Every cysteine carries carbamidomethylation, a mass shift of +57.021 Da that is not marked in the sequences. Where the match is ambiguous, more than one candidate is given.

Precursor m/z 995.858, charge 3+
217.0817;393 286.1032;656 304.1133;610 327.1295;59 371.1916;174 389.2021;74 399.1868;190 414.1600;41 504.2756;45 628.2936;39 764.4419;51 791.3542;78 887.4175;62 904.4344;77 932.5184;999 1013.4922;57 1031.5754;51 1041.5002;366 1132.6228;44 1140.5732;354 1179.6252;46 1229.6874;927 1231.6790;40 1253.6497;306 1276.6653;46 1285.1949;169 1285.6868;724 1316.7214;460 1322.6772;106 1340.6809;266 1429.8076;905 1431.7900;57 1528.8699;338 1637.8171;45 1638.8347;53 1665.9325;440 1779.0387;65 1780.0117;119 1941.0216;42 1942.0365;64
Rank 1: TDSLPDNSTLYLHVLSPTVPAFILSER (secure)
Mods: none
Elemental formula: C135H213N33O43
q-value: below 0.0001
Measured neutral mass: 2984.552 Da
Peak identities: 504.2756 = y4, 932.5184 = y8, 1031.5754 = y9, 1132.6228 = y10, 1229.6874 = y11, 1316.7214 = y12, 1429.8076 = y13, 1528.8699 = y14, 1665.9325 = y15, 1779.0387 = y16, 1285.1949 = y23^2, 217.0817 = b2, 304.1133 = b3, 1276.6653 = y23-NH3^2, 286.1032 = b3-H2O, 399.1868 = b4-H2O, 327.1295 = internal-PDN, 414.1600 = internal-PDNS, 628.2936 = internal-PDNSTL

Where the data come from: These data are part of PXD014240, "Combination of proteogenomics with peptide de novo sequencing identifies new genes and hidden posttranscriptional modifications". Sample species: Sordaria macrospora. Proteins were proteolysed with trypsin.